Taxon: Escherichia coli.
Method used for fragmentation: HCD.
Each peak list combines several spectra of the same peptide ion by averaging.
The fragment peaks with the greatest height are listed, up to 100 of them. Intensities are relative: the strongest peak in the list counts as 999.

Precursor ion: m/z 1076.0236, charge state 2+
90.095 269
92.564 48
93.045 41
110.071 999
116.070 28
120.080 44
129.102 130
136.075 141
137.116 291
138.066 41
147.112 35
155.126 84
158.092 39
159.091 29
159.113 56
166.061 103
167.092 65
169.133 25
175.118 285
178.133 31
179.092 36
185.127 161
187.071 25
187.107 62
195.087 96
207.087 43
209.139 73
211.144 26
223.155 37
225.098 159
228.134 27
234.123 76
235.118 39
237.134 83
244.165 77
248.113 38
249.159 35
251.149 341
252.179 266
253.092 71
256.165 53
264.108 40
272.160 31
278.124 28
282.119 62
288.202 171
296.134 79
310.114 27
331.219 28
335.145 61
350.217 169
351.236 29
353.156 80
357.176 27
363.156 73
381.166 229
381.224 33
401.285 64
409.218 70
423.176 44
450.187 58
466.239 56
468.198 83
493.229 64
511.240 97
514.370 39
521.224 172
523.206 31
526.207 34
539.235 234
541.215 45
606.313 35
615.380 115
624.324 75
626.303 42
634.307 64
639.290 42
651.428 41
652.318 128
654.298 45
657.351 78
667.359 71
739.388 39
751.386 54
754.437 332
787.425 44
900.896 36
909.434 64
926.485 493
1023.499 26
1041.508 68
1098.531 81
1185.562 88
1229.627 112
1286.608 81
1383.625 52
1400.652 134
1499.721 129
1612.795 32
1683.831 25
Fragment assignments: y1 +R at 175.12, y2 +L at 288.20, y3 +I at 401.29, y4 +I at 514.37, y5 +H at 651.43, y6 +C at 754.44, y8 +GD at 926.49, y9 +N[+0.9840] at 1041.51, y10 +G at 1098.53, y11 +S at 1185.56, y12 +T at 1286.61, y13 +N at 1400.65, y14 +V at 1499.72, y15 +I at 1612.80, y16 +A at 1683.83, b3 +WGH at 381.17, b4 +S at 468.20, b5 +A at 539.24, b6 +I at 652.32, b7 +V at 751.39, y1-NH3 at 158.09, y9-H2O at 1023.50, y13-NH3 at 1383.63, b3-H2O at 363.16, b4-H2O at 450.19, b5-H2O at 521.22, b6-H2O at 634.31, a5 at 511.24, a6 at 624.32, internal-GH-CO at 167.09, internal-AI at 185.13, internal-GH at 195.09, internal-HS-H2O at 207.09, internal-HI-CO at 223.16, internal-HS at 225.10, internal-HI at 251.15, internal-GHS-H2O at 264.11, internal-SAI at 272.16, internal-HSA-H2O at 278.12, internal-GHS at 282.12, internal-HSA at 296.13, internal-GHSA at 353.16, internal-HSAI at 409.22, imm(H) at 110.07, imm(W) at 159.09
Possible identities:
* WGHSAIVNTSGN[+0.9840]GDCHIILR (0.99)
Mods: deamidation on N12
Calculated mass: 2150.0327 Da
Explained intensity: 61%
Backbone bonds with an ion: 16 of 19
Protein match: Phospho-2-dehydro-3-deoxyheptonate aldolase, Phe-sensitive (aroG, P0AB91)